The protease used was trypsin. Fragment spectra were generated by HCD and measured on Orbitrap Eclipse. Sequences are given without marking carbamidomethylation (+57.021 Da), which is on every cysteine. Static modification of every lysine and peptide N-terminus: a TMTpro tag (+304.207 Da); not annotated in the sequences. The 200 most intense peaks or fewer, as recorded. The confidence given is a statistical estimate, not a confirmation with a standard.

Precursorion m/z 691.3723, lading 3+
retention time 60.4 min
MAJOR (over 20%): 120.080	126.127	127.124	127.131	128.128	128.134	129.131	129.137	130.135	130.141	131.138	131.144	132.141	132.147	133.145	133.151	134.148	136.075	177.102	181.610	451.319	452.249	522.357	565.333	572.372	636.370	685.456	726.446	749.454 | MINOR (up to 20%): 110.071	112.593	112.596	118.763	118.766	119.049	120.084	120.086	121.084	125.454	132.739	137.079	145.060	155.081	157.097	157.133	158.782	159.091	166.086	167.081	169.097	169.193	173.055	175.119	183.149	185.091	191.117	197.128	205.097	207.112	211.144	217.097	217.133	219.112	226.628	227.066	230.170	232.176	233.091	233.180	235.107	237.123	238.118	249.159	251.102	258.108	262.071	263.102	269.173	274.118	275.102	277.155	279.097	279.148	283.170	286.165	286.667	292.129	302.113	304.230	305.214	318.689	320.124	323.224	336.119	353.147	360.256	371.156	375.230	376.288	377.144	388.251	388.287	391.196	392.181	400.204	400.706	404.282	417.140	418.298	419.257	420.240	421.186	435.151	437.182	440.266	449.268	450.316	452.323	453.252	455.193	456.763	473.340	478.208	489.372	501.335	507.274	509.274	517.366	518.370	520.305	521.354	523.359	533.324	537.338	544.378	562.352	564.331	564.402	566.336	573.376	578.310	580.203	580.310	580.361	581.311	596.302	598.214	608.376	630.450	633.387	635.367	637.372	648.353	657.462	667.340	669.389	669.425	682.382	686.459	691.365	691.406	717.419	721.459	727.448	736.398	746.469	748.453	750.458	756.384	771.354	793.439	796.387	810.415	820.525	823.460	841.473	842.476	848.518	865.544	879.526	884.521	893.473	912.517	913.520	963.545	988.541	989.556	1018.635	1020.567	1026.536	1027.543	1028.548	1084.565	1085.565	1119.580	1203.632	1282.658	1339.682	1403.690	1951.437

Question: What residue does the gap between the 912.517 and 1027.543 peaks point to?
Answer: With a residue mass of 115.027, aspartate (D) matches the gap of 115.026.

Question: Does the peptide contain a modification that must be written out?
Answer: Yes, it is modified: oxidation on M1.

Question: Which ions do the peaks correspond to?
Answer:
120.080 → immonium F
121.084 → immonium F isotope
126.127 → tag reporter
127.124 → tag reporter
127.131 → tag reporter
128.128 → tag reporter
128.134 → tag reporter
129.131 → tag reporter
129.137 → tag reporter
130.135 → tag reporter
130.141 → tag reporter
131.138 → tag reporter
131.144 → tag reporter
132.141 → tag reporter
132.147 → tag reporter
133.145 → tag reporter
133.151 → tag reporter
134.148 → tag reporter
136.075 → immonium Y
137.079 → immonium Y isotope
145.060 → internal DG-CO
173.055 → internal DG
177.102 → internal GF-CO
191.117 → internal FA-CO
205.097 → internal GF
219.112 → internal FA
235.107 → internal FD-CO
249.159 → internal IY-CO
251.102 → internal YD-CO
263.102 → internal FD
277.155 → internal IY
279.097 → internal YD
305.214 → tag ion
320.124 → internal DGF
336.119 → internal YDG
377.144 → internal GFDG
392.181 → internal IYD
435.151 → internal DGFD
451.319 → y1+
452.249 → b1+
452.323 → y1+ isotope
453.252 → b1+ isotope
501.335 → b2-CH4SO+
522.357 → y2+
523.359 → y2+ isotope
537.338 → a2+
565.333 → b2+
566.336 → b2+ isotope
572.372 → b3-CH4SO+
573.376 → b3-CH4SO+ isotope
608.376 → a3+
636.370 → b3+
637.372 → b3+ isotope
669.425 → y3+
685.456 → b4-CH4SO+
686.459 → b4-CH4SO+ isotope
721.459 → a4+
726.446 → y4+
727.448 → y4+ isotope
749.454 → b4+
750.458 → b4+ isotope
823.460 → y5-H2O+
841.473 → y5+
842.476 → y5+ isotope
848.518 → b5-CH4SO+
884.521 → a5+
912.517 → b5+
913.520 → b5+ isotope
963.545 → b6-CH4SO+
988.541 → y6+
1020.567 → b7-CH4SO+
1027.543 → b6+
1028.548 → b6+ isotope
1084.565 → b7+
1085.565 → b7+ isotope
1282.658 → b9-CH4SO+
1339.682 → b10-CH4SO+
1403.690 → b10+

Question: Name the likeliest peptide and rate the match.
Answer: M(ox)LAIYDGFDGFAK (confident, 99%)

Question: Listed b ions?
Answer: b1, b2, b3, b4, b5, b6, b7 and b10.

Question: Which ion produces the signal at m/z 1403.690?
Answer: m/z 1403.690 is identified as b10+, representing the first 10 residues (MLAIYDGFDG), charge 1+.